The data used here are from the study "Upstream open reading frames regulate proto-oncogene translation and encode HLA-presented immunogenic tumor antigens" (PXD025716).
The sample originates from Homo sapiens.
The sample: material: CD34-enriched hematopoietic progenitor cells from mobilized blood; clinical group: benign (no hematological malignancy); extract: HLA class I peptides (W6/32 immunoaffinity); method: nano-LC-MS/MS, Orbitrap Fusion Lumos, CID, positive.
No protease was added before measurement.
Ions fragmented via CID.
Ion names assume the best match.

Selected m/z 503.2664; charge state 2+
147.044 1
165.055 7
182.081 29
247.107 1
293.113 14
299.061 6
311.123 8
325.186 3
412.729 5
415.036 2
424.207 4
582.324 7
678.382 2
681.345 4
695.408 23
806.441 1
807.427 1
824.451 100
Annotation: 182.081: y1; 293.113: y2-H2O; 311.123: y2; 325.186: b3; 424.207: y3; 582.324: b6; 678.382: b7-NH3; 681.345: y6; 695.408: b7; 806.441: b8-H2O; 807.427: b8-NH3; 824.451: b8
What it could be: {"NPISGLLEY": 0.99}
Formula: C46H72N10O15 | Mass error: +0.4 ppm | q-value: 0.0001 | Taxon: Homo sapiens | Neutral mass: 1004.518 Da